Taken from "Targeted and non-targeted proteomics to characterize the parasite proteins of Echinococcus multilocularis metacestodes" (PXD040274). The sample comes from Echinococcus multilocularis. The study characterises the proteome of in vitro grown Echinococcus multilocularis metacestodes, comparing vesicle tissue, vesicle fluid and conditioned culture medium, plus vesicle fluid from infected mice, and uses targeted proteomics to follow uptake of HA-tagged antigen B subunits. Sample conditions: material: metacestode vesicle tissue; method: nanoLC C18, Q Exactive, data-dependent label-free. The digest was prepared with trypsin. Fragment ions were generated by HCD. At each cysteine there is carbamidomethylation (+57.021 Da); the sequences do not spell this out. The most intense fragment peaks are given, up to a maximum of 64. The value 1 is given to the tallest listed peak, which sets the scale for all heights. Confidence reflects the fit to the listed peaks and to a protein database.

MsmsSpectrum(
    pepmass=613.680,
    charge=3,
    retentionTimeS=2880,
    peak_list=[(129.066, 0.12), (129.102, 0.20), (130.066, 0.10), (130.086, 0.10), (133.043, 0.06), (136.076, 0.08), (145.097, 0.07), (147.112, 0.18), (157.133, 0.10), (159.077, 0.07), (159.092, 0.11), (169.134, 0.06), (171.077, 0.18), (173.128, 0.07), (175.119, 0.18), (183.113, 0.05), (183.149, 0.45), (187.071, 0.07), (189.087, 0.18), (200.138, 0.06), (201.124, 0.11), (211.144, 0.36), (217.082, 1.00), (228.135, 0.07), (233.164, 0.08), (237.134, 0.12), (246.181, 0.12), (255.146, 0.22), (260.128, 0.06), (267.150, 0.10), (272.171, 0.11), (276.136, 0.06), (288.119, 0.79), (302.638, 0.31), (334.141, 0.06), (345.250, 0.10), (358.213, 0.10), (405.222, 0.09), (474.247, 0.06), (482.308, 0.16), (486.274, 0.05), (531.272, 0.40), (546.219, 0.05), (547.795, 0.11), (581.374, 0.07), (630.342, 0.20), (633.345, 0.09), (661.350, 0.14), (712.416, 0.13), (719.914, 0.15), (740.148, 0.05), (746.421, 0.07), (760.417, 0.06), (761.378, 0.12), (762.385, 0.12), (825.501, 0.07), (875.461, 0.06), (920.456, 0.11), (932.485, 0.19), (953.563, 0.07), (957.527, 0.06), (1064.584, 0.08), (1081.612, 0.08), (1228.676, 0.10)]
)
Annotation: y1-18 at 129.102, y1-17 at 130.086, y1 at 147.112, y3^2 at 173.128, a2 at 189.087, b2 at 217.082, y2 at 246.181, a3 at 260.128, b3 at 288.119, y3 at 345.250, int PLF at 358.213, y4 at 482.308, int PLFQ at 486.274, y5 at 581.374, y6 at 712.416, y12^2 at 719.914, y7 at 825.501, y8 at 953.563, y9-17 at 1064.584, y9 at 1081.612, y10 at 1228.676
Proposed sequence: TDALPLFQQLMVHVVK
Posterior probability: 99%
Calculated mass: 1838.0124 Da
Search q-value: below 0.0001
Taxon: Echinococcus multilocularis
Observed mass: 1838.018 Da
Likely interfering peptide: EAFTDIDVALMVGAMPR, charge 3, m/z 612.64; its peaks: y1 at 175.119, y2 at 272.171, y4 at 474.247, y5 at 531.272, y6 at 630.342, y7 at 761.378